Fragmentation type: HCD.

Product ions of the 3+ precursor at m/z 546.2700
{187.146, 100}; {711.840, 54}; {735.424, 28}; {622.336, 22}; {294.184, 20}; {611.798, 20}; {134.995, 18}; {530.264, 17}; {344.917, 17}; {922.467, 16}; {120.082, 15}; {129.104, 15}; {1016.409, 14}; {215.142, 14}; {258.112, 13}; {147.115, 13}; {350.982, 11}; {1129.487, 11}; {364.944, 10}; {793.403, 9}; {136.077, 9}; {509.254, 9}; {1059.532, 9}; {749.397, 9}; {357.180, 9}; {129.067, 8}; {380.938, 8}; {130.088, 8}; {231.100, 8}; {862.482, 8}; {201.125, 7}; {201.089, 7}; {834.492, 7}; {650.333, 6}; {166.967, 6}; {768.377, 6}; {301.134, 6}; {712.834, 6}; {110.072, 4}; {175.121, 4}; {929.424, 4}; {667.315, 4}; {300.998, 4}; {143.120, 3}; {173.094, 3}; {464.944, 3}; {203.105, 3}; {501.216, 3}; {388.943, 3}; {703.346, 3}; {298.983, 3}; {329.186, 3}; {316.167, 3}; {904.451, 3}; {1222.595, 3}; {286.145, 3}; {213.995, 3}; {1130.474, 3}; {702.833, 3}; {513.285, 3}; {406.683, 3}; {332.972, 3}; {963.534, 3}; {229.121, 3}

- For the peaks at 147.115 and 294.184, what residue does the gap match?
  The spacing comes out at 147.069. That corresponds to phenylalanine (F), residue mass 147.068.

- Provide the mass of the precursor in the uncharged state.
  Multiplying (m/z − 1.00728) by 3 gives a neutral mass of 1635.788 Da.

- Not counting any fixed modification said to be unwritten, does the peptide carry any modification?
  None.

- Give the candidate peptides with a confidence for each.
  TLAEYHEQEEIFK
Estimated confidence: secure
Close rivals: -

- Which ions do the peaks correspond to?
  110.072 = immonium H | 120.082 = immonium F | 129.104 = y1-H2O | 130.088 = y1-NH3 | 136.077 = immonium Y | 147.115 = y1 | 173.094 = internal-AE-CO | 187.146 = a2 | 201.089 = internal-AE | 215.142 = b2 | 258.112 = internal-EQ | 294.184 = y2 | 301.134 = internal-YH | 501.216 = internal-AEYH | 530.264 = y8^2+ | 611.798 = y9^2+ | 667.315 = y10-H2O^2+ | 702.833 = y11-H2O^2+ | 711.840 = y11^2+ | 768.377 = y12^2+ | 904.451 = y7-H2O | 922.467 = y7 | 1059.532 = y8 | 1222.595 = y9

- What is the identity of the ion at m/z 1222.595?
  Peak m/z 1222.595 -> y9: the last 9 residues (YHEQEEIFK), charge 1+.

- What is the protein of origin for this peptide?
  Serine/threonine-protein kinase tousled-like 1 (TLK1, Q9UKI8), residues 392 to 404 (shared; other genes: 1).

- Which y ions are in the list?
  y1, y2, y7, y8, y9, y11 and y12.